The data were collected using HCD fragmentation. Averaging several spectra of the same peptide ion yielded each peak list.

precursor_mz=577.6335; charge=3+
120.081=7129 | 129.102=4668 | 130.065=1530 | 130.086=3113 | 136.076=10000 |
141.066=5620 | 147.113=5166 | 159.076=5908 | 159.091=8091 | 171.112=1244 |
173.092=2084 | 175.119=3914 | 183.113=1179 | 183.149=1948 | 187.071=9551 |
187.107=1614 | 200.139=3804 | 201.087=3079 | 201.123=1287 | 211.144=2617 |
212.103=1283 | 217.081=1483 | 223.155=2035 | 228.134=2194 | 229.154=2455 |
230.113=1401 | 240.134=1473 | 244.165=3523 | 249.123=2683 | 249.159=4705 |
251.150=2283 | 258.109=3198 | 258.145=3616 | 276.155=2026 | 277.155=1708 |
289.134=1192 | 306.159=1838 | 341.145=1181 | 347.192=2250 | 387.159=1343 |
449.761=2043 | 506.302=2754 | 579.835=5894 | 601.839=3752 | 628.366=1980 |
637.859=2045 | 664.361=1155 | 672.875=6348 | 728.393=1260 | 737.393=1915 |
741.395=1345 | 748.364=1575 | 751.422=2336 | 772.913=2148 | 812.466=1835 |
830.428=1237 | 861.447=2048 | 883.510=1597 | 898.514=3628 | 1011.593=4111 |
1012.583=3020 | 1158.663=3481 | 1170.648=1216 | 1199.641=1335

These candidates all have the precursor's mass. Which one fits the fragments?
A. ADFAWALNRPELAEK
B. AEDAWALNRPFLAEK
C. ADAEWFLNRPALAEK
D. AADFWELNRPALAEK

Answer: C
Matched b and y ions by option: 7 for A, 10 for B, 16 for C and 12 for D.

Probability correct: 0.99
Ions assigned:
mz,ion
187.071,b2
159.091,imm. W
120.081,imm. F
672.875,y11 2+
159.076,a2
579.835,y10 2+
147.113,y1
129.102,y1-H2O
1011.593,y9
200.139,LN-CO internal
898.514,y8
258.145,y2-H2O
1158.663,y10
258.109,b3
130.086,y1-NH3
201.087,AE internal
1012.583,y9 13C
506.302,y9 2+
347.192,y3
228.134,LN internal
772.913,y13 2+
173.092,AE-CO internal
449.761,y8 2+
276.155,y2
628.366,y6
737.393,y12 2+
230.113,a3
830.428,y14 2+
664.361,y11-NH3 2+